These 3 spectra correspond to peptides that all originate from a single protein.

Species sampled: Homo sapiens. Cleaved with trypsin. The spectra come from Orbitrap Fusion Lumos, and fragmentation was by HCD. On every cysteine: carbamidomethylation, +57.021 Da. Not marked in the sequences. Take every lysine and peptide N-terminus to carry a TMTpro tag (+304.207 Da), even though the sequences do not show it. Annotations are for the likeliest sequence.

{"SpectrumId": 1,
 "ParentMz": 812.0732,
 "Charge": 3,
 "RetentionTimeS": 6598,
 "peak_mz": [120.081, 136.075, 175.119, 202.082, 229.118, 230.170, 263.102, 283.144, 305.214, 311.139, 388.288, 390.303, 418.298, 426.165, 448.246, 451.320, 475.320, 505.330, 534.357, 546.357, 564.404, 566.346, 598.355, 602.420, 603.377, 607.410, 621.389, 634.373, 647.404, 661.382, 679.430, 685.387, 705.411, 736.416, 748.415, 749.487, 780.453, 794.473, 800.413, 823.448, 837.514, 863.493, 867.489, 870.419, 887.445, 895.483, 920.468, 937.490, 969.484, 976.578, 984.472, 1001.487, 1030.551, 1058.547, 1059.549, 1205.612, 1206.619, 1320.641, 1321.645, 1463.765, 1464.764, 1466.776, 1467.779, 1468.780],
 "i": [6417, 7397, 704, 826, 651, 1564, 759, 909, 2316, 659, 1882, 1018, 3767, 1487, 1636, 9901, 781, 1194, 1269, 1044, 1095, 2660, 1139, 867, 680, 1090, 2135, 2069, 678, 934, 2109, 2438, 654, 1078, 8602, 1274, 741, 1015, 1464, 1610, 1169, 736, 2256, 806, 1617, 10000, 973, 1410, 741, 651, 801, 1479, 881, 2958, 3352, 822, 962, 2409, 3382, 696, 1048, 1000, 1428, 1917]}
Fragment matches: imm(F) 120.081, imm(Y) 136.075, int NS 202.082, int DL 229.118, int FD 263.102, int FY-CO 283.144, tag ion 305.214, int FY 311.139, a1 390.303, b1 418.298, int YFD 426.165, y1 451.320, b2 505.330, y2-CH4SO 534.357, y2 598.355, y3-CH4SO 621.389, b3 634.373, y3 685.387, y4-CH4SO 736.416, b4 748.415, y4 800.413, y5-CH4SO 823.448, a5 867.489, y5-NH3 870.419, y5 887.445, b5 895.483, y6-CH4SO 937.490, y6 1001.487, a6 1030.551, b6 1058.547, b6 isotope 1059.549, b7 1205.612, b7 isotope 1206.619, b8 1320.641, b8 isotope 1321.645
Sequence: ISENFYFDLNSDSM[+15.9949]K
Estimated confidence: confident, 99%

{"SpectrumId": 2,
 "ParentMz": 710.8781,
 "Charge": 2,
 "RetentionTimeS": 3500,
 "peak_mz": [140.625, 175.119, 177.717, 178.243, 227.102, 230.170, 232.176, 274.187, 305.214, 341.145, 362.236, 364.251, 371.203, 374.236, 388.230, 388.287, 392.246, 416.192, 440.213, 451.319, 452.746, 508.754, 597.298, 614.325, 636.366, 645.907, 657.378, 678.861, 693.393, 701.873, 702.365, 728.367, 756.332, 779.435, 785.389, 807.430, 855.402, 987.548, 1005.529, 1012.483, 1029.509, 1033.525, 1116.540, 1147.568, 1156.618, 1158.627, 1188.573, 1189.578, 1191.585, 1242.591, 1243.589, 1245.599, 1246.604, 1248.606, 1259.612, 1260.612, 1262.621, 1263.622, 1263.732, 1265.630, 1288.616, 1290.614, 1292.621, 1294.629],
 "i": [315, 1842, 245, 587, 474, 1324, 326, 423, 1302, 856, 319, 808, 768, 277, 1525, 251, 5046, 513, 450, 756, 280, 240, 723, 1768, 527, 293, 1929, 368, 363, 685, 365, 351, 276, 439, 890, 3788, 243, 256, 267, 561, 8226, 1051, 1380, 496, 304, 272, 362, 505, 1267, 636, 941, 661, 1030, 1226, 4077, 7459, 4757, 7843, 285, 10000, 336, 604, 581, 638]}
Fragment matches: y1 175.119, y2 274.187, tag ion 305.214, int NPE 341.145, a1 364.251, y3-NH3 371.203, y3 388.230, b1 392.246, int PFGN 416.192, int PENV 440.213, y5-NH3 597.298, y5 614.325, b3 636.366, b4 693.393, parent-H2O^2+ 701.873, parent-NH3^2+ 702.365, y6 728.367, a5 779.435, y7 785.389, b5 807.430, a7 1005.529, y9-NH3 1012.483, y9 1029.509, b7 1033.525, b8 1147.568
Sequence: SPFGNPENVR
Estimated confidence: confident, 99%

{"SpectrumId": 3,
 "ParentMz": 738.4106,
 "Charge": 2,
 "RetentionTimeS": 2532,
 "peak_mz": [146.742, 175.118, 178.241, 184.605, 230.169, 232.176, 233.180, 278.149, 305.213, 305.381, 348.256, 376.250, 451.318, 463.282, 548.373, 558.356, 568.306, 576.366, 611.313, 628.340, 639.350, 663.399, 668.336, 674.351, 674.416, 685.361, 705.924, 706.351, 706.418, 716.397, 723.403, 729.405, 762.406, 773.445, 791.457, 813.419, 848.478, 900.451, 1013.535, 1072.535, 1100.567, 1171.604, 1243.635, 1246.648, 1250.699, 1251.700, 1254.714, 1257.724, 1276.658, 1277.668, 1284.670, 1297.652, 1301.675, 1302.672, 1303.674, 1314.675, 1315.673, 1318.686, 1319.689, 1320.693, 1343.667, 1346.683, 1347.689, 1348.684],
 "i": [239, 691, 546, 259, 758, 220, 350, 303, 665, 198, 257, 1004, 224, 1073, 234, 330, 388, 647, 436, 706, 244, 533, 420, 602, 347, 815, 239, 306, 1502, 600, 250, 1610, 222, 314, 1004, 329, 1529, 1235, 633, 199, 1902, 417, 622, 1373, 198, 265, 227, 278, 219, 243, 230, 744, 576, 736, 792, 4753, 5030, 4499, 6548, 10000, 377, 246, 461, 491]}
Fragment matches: y1 175.118, tag ion 305.213, a1 348.256, b1 376.250, b2 463.282, a3 548.373, b3-H2O 558.356, b3 576.366, y6-NH3 611.313, y6 628.340, b4 663.399, y7-NH3 668.336, y7 685.361, parent-H2O^2+ 729.405, b5-H2O 773.445, b5 791.457, y8 813.419, b6 848.478, y9 900.451, y10 1013.535, y11 1100.567, b11-NH3 1284.670
Sequence: ASISQGPPTASR
Estimated confidence: confident, 99%

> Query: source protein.
Dedicator of cytokinesis protein 6 (DOCK6, Q96HP0).